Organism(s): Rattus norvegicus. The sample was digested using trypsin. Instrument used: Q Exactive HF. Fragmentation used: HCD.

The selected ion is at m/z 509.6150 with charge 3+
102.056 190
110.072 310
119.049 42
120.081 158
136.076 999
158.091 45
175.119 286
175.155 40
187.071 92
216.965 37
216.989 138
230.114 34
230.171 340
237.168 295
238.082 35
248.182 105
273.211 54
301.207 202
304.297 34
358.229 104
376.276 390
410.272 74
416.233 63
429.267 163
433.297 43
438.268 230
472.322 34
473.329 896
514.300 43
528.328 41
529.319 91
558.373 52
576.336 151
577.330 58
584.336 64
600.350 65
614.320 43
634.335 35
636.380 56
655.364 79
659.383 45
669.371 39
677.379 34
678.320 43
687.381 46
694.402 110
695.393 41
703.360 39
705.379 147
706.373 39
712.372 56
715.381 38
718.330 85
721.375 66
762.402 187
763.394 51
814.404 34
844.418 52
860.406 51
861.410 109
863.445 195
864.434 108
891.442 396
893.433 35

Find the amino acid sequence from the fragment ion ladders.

In neutral form, the 3+ precursor at m/z 509.6150 has a mass of 1525.823 Da.

Start at 1.007 (a proton) and follow the b series from the N-terminus:
b1 358.229: +357.222 = Q with the terminal +229.16
b2 429.267: +71.038 = A
b3 576.336: +147.069 = F
b4 705.379: +129.043 = E
b5 762.402: +57.023 = G
b6 891.442: +129.040 = E
MH+ less water exceeds the last b ion by 617.38, corresponding to an unassigned stretch

Putting the steps together: [TMT6plex]-QAFEGE[gap 617.38]. This is not a full sequence.

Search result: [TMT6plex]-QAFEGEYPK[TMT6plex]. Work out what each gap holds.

- YPK[TMT6plex]: calculated 617.374, observed 617.38
The peptide's calculated mass is 1525.818 Da.

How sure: 99%
Assignments:
immonium E: 102.056
immonium F: 120.081
immonium Y: 136.076
internal EG: 187.071
tag ion: 230.171
y2 2+: 237.168
b1: 358.229
y1: 376.276
b2: 429.267
y2: 473.329
b3: 576.336
a4: 677.379
b4: 705.379
b5: 762.402
a6: 863.445
b6: 891.442